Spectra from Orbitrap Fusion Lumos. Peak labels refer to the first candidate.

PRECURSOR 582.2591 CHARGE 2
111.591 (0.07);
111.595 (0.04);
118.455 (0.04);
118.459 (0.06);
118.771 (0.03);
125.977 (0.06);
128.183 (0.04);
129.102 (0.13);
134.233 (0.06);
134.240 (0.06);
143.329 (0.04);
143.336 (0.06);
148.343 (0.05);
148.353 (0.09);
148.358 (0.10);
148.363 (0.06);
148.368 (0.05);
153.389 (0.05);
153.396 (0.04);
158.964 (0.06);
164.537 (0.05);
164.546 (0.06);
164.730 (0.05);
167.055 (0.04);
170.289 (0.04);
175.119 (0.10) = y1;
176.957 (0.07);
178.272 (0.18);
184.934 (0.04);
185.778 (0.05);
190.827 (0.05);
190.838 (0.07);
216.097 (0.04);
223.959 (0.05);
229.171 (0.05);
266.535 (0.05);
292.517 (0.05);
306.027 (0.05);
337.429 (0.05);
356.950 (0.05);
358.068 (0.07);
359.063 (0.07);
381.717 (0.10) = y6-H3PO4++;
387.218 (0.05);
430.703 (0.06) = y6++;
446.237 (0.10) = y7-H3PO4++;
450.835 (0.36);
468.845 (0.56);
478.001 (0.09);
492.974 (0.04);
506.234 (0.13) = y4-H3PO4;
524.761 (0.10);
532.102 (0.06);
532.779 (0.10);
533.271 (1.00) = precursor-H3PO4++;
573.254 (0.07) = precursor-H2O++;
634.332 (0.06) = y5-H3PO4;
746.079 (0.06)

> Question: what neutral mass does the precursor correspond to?
1162.504 Da = 2 × (m/z − 1.00728).

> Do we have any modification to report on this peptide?
Yes. Mods: phosphorylation on S6.

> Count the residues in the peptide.
Length: 9 residues.

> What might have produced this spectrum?
  SSEKKS(+79.97)FDR (confidence 99%)

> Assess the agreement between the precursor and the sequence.
The theoretical m/z is 582.2583, which gives an error of +1.4 ppm.

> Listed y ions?
y1 and y6.

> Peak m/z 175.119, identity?
mz=175.119; ion=y1; description=the last residue (R), charge 1+